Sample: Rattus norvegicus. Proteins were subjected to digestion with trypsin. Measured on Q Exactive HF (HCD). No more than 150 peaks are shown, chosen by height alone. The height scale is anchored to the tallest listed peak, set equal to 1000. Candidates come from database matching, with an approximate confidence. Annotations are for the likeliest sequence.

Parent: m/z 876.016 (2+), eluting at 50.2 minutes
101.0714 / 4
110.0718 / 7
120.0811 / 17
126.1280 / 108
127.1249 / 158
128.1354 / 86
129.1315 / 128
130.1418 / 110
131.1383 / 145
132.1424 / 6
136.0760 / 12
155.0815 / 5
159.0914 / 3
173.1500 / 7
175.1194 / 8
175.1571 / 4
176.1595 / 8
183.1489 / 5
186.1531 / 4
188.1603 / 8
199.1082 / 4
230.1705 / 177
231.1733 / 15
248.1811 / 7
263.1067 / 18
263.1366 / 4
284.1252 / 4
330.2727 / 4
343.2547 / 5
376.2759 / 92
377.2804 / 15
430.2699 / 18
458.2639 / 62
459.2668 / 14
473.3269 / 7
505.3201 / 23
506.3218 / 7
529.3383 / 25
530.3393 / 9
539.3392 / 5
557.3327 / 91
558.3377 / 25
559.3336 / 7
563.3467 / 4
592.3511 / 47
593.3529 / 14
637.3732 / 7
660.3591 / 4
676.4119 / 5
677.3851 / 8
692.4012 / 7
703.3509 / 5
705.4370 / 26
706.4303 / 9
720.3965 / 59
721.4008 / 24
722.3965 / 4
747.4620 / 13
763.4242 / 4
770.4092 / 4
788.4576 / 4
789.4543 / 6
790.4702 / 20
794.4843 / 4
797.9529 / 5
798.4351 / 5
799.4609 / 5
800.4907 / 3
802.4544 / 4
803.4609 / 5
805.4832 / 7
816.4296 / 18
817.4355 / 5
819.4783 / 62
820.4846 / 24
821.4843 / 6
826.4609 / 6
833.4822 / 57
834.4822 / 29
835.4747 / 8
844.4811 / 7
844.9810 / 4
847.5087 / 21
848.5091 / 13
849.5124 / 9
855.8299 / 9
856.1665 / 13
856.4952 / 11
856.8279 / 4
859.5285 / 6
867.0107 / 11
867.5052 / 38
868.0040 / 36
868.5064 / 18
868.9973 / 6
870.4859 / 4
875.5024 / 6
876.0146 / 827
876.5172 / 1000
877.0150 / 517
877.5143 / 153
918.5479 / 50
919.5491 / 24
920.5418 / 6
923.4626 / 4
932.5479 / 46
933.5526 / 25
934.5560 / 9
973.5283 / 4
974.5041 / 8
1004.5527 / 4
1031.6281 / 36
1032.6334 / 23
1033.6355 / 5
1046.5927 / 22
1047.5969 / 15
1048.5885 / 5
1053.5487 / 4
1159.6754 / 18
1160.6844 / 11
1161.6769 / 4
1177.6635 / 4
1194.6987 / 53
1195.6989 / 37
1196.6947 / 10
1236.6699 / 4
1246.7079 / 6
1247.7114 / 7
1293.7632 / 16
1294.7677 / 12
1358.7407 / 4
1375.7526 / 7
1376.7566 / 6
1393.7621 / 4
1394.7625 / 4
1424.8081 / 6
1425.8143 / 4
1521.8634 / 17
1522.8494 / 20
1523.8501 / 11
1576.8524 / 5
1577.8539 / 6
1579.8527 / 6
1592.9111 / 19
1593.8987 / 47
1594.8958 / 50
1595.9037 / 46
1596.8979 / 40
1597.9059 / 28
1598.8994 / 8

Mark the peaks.
876.5172 [precursor++ iso1]; 876.0146 [precursor++]; 877.0150 [precursor++ iso2]; 230.1705 [cleaved tag]; 127.1249 [reporter ion]; 877.5143 [precursor++ iso3]; 131.1383 [reporter ion]; 129.1315 [reporter ion]; 130.1418 [reporter ion]; 126.1280 [reporter ion]; 376.2759 [y1]; 557.3327 [b3]; 128.1354 [reporter ion]; 819.4783 [y5]; 458.2639 [b2]; 720.3965 [b4]; 833.4822 [b5]; 1194.6987 [y8]; 918.5479 [y6]; 592.3511 [y3]; 932.5479 [b6]; 867.5052 [precursor-NH3++]; 1195.6989 [y8 iso1]; 868.0040 [precursor-NH3++ iso1]; 1031.6281 [y7]; 834.4822 [b5 iso1]; 705.4370 [y4]; 529.3383 [a3]; 933.5526 [b6 iso1]; 558.3377 [b3 iso1]; 919.5491 [y6 iso1]; 721.4008 [b4 iso1]; 820.4846 [y5 iso1]; 1032.6334 [y7 iso1]; 505.3201 [y2]; 1046.5927 [b7]; 868.5064 [precursor-NH3++ iso2]; 1159.6754 [b8]; 430.2699 [a2]; 1293.7632 [y9]; 231.1733 [cleaved tag iso1]; 1047.5969 [b7 iso1]; 377.2804 [y1 iso1]; 459.2668 [b2 iso1]; 593.3529 [y3 iso1]; 1294.7677 [y9 iso1]; 136.0760 [Y immonium]; 867.0107 [precursor-H2O++]; 1160.6844 [b8 iso1]; 1196.6947 [y8 iso2]; 934.5560 [b6 iso2]; 530.3393 [a3 iso1]; 506.3218 [y2 iso1]; 1375.7526 [b10]; 1247.7114 [b9 iso1]; 805.4832 [a5]; 692.4012 [a4]; 1424.8081 [y10]; 132.1424 [reporter ion iso1]; 1246.7079 [b9]; 1376.7566 [b10 iso1]; 821.4843 [y5 iso2]; 1033.6355 [y7 iso2]; 802.4544 [y5-NH3]; 1425.8143 [y10 iso1]; 1177.6635 [y8-NH3]

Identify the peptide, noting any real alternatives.
[+229.1629]-PMVYLVNLSEK[+229.1629]
Conf.: 99%

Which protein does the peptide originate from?
Obg-like ATPase 1 (Ola1, A0JPJ7), residues 224 to 234.

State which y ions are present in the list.
y1, y2, y3, y4, y5, y6, y7, y8, y9 and y10.